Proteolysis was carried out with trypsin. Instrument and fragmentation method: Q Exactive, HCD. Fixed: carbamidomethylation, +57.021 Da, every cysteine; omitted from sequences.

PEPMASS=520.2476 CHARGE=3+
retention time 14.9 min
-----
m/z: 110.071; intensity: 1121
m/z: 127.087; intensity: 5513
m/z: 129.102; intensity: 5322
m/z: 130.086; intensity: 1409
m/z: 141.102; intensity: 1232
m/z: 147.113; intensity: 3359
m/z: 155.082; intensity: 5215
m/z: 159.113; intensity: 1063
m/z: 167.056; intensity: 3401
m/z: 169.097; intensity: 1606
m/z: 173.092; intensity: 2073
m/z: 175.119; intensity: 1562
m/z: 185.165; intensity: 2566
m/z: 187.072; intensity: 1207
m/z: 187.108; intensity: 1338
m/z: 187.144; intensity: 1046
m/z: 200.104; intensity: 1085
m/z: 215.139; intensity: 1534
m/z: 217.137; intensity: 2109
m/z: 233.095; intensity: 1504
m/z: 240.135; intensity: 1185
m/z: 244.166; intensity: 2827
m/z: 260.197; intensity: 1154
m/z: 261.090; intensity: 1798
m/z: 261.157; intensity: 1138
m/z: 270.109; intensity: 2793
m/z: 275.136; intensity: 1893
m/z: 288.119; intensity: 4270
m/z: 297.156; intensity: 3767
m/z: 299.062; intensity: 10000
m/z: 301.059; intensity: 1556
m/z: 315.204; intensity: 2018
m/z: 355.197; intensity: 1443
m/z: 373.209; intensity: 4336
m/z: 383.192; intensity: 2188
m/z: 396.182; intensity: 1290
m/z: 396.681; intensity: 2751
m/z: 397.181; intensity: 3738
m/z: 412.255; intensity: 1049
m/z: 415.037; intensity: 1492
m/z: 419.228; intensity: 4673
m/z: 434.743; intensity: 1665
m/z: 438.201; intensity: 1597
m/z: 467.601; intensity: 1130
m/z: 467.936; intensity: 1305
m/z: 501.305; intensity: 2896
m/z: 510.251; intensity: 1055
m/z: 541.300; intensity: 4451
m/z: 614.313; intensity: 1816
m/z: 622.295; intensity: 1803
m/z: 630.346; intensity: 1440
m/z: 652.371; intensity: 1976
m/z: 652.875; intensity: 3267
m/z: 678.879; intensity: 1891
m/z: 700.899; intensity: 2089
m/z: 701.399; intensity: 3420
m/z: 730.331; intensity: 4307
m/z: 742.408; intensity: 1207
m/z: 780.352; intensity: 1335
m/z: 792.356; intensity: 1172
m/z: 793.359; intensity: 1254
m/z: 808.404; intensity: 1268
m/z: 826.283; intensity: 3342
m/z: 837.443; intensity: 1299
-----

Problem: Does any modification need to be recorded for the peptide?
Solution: No reportable modification.

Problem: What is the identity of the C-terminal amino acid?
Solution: Residue: lysine (K).

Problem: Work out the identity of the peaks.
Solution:
y1 147.11
y2 244.17
y3 315.20
y6 614.31
y7 742.41
y11 2+ 622.30
y13 2+ 730.33
b2 187.11
y1-H2O 129.10
y1-NH3 130.09
b2-H2O 169.10
a2 159.11

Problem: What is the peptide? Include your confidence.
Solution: VSENEEEKPSDAPK
Confidence: very high
Lower-ranked matches: none

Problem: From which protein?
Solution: [F-actin]-monooxygenase MICAL3 (Mical3, Q8CJ19), residues 1130 to 1143.

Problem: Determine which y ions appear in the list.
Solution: y1, y2, y3, y6, y7, y11 and y13.

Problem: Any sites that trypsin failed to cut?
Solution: It has none.

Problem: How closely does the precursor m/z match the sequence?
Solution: +3.3 ppm, based on a calculated m/z of 520.2459.